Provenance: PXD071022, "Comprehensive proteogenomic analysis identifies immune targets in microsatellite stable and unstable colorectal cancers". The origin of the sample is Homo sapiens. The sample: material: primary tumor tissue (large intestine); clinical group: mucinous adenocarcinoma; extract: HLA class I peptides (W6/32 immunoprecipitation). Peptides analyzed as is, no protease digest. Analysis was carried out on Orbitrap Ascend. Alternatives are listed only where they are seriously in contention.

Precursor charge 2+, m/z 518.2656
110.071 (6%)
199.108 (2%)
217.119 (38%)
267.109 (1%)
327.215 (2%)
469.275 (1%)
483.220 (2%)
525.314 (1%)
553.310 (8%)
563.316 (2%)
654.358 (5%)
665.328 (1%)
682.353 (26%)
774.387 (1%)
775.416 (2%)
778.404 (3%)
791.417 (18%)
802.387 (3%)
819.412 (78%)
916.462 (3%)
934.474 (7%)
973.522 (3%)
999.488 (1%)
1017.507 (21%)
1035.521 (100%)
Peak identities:
| m/z | ion |
|---|---|
| 110.071 | Imm-H |
| 199.108 | y2-H2O |
| 217.119 | y2 |
| 267.109 | internal-EH |
| 327.215 | b3 |
| 483.220 | y4 |
| 525.314 | a5 |
| 553.310 | b5 |
| 654.358 | a6 |
| 665.328 | b6-NH3 |
| 682.353 | b6 |
| 791.417 | a7 |
| 802.387 | b7-NH3 |
| 819.412 | b7 |
| 916.462 | b8 |
| 1035.521 | prec |
Putative peptide: RVAPEEHPT (secure, 99%)
Modifications: none | Monoisotopic mass: 1034.5145 Da | Bonds covered: 5 of 8 | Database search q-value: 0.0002 | Neutral mass: 1034.517 Da